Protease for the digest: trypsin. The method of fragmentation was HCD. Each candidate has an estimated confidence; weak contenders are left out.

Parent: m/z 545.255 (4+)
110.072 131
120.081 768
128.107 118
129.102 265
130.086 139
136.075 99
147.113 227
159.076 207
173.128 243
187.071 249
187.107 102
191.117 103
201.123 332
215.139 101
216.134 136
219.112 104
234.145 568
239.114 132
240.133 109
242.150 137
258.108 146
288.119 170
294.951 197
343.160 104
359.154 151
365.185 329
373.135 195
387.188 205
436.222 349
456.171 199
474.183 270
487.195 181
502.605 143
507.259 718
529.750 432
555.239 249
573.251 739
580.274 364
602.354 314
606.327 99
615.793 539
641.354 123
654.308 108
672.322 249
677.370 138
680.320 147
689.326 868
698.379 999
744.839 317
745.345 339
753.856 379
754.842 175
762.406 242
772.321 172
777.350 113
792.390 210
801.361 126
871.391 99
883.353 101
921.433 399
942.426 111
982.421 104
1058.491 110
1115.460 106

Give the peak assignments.
imm(H)	110.072
imm(F)	120.081
y1-H2O	129.102
y1-NH3	130.086
y1	147.113
int. TG	159.076
a2	173.128
int. GE	187.071
int. FA-CO	191.117
b2	201.123
y2-H2O	216.134
int. FA	219.112
y2	234.145
int. TH	239.114
b3-H2O	240.133
int. AVA	242.150
int. GEA	258.108
int. TGE	288.119
int. TGEA	359.154
y3	365.185
int. GEAD	373.135
b4	387.188
y4	436.222
y5	507.259
y10(2+)	529.750
b6-H2O	555.239
b6	573.251
y11(2+)	580.274
y6	606.327
y12(2+)	615.793
b7-H2O	654.308
b7	672.322
y7	677.370
y13-H2O(2+)	680.320
y13(2+)	689.326
y14-H2O(2+)	744.839
y14-H2O(2+) M+1	745.345
y8	792.390
b8	801.361
y9	921.433
y10	1058.491

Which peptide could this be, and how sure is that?
VTGEADVEFATHEDAVAAMSK
Match confidence: high, 99%

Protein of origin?
Heterogeneous nuclear ribonucleoprotein H (HNRNPH1, P31943), residues 327 to 347.

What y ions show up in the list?
y1, y2, y3, y4, y5, y6, y7, y8, y9, y10, y11, y12 and y13.

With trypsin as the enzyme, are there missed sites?
Missed cleavages: none.